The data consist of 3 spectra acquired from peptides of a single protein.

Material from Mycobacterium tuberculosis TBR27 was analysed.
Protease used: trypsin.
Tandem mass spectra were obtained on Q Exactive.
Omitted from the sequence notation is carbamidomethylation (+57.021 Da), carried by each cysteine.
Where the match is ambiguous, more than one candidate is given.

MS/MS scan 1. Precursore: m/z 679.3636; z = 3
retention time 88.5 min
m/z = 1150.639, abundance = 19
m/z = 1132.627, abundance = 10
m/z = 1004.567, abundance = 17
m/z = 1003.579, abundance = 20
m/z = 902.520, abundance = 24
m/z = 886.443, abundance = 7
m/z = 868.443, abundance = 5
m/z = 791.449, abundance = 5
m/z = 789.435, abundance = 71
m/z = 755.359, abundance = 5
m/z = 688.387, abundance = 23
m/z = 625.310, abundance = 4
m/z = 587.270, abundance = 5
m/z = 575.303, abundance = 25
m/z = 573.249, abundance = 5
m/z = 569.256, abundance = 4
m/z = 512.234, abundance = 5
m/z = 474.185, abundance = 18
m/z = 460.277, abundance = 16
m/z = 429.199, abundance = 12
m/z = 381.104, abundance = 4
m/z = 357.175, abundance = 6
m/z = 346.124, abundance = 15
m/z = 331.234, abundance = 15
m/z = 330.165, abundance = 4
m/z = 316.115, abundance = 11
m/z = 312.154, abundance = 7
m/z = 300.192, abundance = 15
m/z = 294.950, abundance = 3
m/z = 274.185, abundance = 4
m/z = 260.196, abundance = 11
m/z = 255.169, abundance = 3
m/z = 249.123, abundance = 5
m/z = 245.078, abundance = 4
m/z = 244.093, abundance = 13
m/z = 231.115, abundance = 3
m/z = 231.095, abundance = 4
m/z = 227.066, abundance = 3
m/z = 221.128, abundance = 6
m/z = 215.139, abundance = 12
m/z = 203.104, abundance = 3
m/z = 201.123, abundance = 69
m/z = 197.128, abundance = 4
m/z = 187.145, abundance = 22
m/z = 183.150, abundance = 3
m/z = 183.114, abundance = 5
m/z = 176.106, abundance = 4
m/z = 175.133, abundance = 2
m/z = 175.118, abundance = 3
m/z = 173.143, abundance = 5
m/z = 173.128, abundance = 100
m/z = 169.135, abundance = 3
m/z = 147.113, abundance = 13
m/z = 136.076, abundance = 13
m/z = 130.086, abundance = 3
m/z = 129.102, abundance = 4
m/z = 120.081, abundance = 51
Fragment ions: y1 at 147.11 | y2 at 260.20 | y3 at 331.23 | y4 at 460.28 | y5 at 575.30 | y6 at 688.39 | y7 at 789.44 | y8 at 902.52 | y10 at 1150.64 | b2 at 201.12 | b3 at 300.19 | b8 at 886.44 | y1-H2O at 129.10 | y1-NH3 at 130.09 | y10-H2O at 1132.63 | b2-H2O at 183.11 | b7-H2O at 755.36 | b8-H2O at 868.44 | a2 at 173.13 | internal TI-CO at 187.15 | internal TI-H2O at 197.13 | internal TE-CO at 203.10 | internal TI at 215.14 | internal FT-CO at 221.13 | internal ED-H2O at 227.07 | internal TE at 231.10 | internal FT-H2O at 231.12 | internal DQ at 244.09 | internal ED at 245.08 | internal FT at 249.12 | internal VTE-H2O at 312.15 | internal DEA at 316.12 | internal VTE at 330.17 | internal TED at 346.12 | internal DQI at 357.18 | internal LDEA at 429.20 | internal TEDQ at 474.19 | imm F at 120.08
Peptide call: SLVTEDQIFTITLDEALK, very high

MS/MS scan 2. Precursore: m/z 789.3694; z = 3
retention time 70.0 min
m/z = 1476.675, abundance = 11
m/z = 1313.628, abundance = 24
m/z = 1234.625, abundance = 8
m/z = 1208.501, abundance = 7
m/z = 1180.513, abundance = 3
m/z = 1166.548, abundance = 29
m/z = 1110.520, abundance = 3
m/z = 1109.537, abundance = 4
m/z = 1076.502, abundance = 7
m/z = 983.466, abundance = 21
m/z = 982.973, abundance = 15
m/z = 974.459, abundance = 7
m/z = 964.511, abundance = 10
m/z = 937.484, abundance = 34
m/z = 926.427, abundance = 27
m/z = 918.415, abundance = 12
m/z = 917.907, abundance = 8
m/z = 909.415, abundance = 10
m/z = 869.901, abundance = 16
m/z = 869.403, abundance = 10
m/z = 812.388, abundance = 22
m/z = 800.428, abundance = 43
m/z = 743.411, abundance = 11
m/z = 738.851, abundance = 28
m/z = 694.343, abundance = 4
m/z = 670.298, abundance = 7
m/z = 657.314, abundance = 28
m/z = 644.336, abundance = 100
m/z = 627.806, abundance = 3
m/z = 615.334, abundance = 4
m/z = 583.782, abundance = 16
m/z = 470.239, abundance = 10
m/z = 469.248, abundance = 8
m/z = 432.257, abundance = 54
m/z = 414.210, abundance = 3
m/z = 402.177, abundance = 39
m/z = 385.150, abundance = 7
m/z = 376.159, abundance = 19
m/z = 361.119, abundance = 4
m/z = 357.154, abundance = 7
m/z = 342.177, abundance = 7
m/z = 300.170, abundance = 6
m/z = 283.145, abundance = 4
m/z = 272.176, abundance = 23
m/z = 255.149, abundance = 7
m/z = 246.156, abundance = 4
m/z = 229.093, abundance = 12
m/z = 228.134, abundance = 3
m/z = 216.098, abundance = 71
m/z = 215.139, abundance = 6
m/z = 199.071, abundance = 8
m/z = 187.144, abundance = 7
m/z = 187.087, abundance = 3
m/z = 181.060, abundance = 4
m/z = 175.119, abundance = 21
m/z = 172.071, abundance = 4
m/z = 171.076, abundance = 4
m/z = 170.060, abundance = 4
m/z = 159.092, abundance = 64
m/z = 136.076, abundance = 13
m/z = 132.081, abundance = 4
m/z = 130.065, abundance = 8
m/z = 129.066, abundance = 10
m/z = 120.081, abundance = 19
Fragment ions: y1 at 175.12 | y2 at 246.16 | y4 at 432.26 | y6 at 644.34 | y7 at 743.41 | y8 at 800.43 | y9 at 937.48 | y9^2 at 469.25 | y11 at 1109.54 | y12 at 1166.55 | y12^2 at 583.78 | y13 at 1313.63 | y13^2 at 657.31 | y14 at 1476.68 | y14^2 at 738.85 | y15^2 at 812.39 | y16^2 at 869.40 | y17^2 at 926.43 | y18^2 at 982.97 | b2 at 216.10 | b3 at 402.18 | y17-NH3^2 at 917.91 | y18-NH3^2 at 974.46 | b2-NH3 at 199.07 | b3-NH3 at 385.15 | internal LN at 228.13 | internal NN at 229.09 | internal WL-CO at 272.18 | internal WL at 300.17 | internal LNN at 342.18 | internal NNF at 376.16 | internal NWL at 414.21 | imm F at 120.08 | imm Y at 136.08 | imm W at 159.09 | y16^2 M+1 at 869.90 | y17-NH3^2 M+1 at 918.42 | y18^2 M+1 at 983.47
Peptide call: TNWLNNFYFGGDHGVPDSVAR, very high

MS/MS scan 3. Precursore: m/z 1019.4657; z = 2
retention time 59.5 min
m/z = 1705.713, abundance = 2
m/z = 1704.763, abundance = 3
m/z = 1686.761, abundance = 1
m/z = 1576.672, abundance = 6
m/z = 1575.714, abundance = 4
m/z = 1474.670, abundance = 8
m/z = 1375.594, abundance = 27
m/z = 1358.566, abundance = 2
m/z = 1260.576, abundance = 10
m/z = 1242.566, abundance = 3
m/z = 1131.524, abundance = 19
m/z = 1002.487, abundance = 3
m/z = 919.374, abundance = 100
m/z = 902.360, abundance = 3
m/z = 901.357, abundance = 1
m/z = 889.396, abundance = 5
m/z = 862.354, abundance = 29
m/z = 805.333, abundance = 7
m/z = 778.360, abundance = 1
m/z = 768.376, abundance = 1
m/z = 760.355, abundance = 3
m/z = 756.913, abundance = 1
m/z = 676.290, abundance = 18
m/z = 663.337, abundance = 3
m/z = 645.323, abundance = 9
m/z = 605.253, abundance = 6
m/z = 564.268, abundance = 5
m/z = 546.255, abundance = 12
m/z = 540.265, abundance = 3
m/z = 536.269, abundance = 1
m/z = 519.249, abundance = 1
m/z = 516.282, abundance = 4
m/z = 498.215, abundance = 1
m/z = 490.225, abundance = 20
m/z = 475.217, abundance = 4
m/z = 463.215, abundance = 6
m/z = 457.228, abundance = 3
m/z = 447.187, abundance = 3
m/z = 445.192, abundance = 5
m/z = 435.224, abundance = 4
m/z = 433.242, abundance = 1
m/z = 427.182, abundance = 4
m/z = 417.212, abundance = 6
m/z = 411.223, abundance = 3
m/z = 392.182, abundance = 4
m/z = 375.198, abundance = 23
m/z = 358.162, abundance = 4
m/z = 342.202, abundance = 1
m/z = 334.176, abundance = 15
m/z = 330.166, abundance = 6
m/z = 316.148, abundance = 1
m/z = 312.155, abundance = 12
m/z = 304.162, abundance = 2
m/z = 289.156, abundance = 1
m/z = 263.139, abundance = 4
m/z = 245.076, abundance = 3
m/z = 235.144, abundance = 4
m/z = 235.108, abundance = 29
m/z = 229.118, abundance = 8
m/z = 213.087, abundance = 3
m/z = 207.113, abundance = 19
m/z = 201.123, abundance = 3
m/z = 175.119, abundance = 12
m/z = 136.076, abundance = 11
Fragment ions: y1 at 175.12 | y2 at 304.16 | y3 at 375.20 | y4 at 490.23 | y5 at 605.25 | y6 at 676.29 | y7 at 805.33 | y8 at 862.35 | y9 at 919.37 | y11 at 1131.52 | y12 at 1260.58 | y13 at 1375.59 | y14 at 1474.67 | y15 at 1575.71 | y16 at 1704.76 | b2 at 235.11 | b3 at 334.18 | b4 at 463.22 | b5 at 564.27 | b6 at 663.34 | b7 at 778.36 | y9-H2O at 901.36 | y12-H2O at 1242.57 | y13-NH3 at 1358.57 | y16-H2O at 1686.76 | b5-H2O at 546.26 | b6-H2O at 645.32 | b7-H2O at 760.36 | b8-H2O at 889.40 | b9-H2O at 1002.49 | a2 at 207.11 | a4 at 435.22 | a5 at 536.27 | internal TV at 201.12 | internal VE at 229.12 | internal YV-CO at 235.14 | internal DE at 245.08 | internal YV at 263.14 | internal VET-H2O at 312.16 | internal TVD at 316.15 | internal VET at 330.17 | internal ELV at 342.20 | internal DEL at 358.16 | internal YVE at 392.18 | internal ETVD at 445.19 | internal VDEL at 457.23 | imm Y at 136.08
Peptide call: AYVETVDELVGGEADDAER, very high

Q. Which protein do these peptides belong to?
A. DNA topoisomerase 1 (topA, P9WG49).

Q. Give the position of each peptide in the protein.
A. AYVETVDELVGGEADDAER (470-488), TNWLNNFYFGGDHGVPDSVAR (601-621), SLVTEDQIFTITLDEALK (819-836).

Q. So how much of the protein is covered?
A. Residue count: 58 covered of 934 total (6%).